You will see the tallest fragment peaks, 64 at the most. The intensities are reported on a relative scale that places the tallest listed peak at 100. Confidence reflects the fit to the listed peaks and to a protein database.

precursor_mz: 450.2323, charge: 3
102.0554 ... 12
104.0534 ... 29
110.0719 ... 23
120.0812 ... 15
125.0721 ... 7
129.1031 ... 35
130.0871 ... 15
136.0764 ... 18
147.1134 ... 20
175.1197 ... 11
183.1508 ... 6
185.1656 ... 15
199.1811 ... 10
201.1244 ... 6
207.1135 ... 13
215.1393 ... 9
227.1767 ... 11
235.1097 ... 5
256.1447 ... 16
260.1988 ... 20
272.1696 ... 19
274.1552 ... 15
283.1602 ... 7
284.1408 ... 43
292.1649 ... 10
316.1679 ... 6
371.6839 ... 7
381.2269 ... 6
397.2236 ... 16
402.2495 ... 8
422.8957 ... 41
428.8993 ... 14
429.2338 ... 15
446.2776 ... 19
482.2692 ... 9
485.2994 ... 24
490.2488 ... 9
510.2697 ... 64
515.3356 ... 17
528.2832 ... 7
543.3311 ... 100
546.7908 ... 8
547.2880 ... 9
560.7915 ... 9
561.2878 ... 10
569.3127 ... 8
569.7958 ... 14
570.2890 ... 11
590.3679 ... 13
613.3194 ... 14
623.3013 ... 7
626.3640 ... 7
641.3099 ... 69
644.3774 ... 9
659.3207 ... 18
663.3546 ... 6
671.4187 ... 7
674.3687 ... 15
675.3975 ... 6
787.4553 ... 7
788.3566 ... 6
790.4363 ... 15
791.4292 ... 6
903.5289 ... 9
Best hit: ELREMM[Oxidation]PWLK
Estimated confidence: high, 98%
PTMs: oxidation on M6
Precursor mass error: +5.3 ppm
Matched intensity: 53%
Bond coverage: 6 of 9
Protein's organism: Acididesulfobacillus acetoxydans
Order not fixed by the main ion series: E1-E4
Identified fragments:
102.0554 ... 12 = a1
104.0534 ... 29 = immonium M
110.0719 ... 23 = ?
120.0812 ... 15 = ?
125.0721 ... 7 = ?
129.1031 ... 35 = y1-H2O
130.0871 ... 15 = y1-NH3
136.0764 ... 18 = ?
147.1134 ... 20 = y1
175.1197 ... 11 = ?
183.1508 ... 6 = ?
185.1656 ... 15 = ?
199.1811 ... 10 = ?
201.1244 ... 6 = ?
207.1135 ... 13 = ?
215.1393 ... 9 = a2
227.1767 ... 11 = ?
235.1097 ... 5 = ?
256.1447 ... 16 = int(PW-CO)
260.1988 ... 20 = y2
272.1696 ... 19 = y4++
274.1552 ... 15 = ?
283.1602 ... 7 = ?
284.1408 ... 43 = int(PW)
292.1649 ... 10 = ?
316.1679 ... 6 = ?
371.6839 ... 7 = ?
381.2269 ... 6 = b3-H2O
397.2236 ... 16 = int(PWL)
402.2495 ... 8 = ?
422.8957 ... 41 = ?
428.8993 ... 14 = precursor-CH4SO+++
429.2338 ... 15 = precursor-CH4SO+++ iso1
446.2776 ... 19 = y3
482.2692 ... 9 = ?
485.2994 ... 24 = ?
490.2488 ... 9 = ?
510.2697 ... 64 = b4-H2O
515.3356 ... 17 = ?
528.2832 ... 7 = b4
543.3311 ... 100 = y4
546.7908 ... 8 = ?
547.2880 ... 9 = ?
560.7915 ... 9 = ?
561.2878 ... 10 = ?
569.3127 ... 8 = ?
569.7958 ... 14 = ?
570.2890 ... 11 = ?
590.3679 ... 13 = ?
613.3194 ... 14 = ?
623.3013 ... 7 = ?
626.3640 ... 7 = ?
641.3099 ... 69 = b5-H2O
644.3774 ... 9 = ?
659.3207 ... 18 = b5
663.3546 ... 6 = ?
671.4187 ... 7 = ?
674.3687 ... 15 = ?
675.3975 ... 6 = ?
787.4553 ... 7 = ?
788.3566 ... 6 = ?
790.4363 ... 15 = ?
791.4292 ... 6 = ?
903.5289 ... 9 = ?

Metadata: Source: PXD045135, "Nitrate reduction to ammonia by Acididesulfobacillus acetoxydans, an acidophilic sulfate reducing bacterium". The analysed material came from Acididesulfobacillus acetoxydans. Conditions of this sample: strain: DSM 29876; material: cells; medium: anoxic basal medium with glycerol and yeast extract; time: mid-exponential phase; treatment: sulfate as electron acceptor (20 mM sulfate). The protein sample was treated with trypsin for digestion. Measured on Orbitrap Exploris 480 (HCD).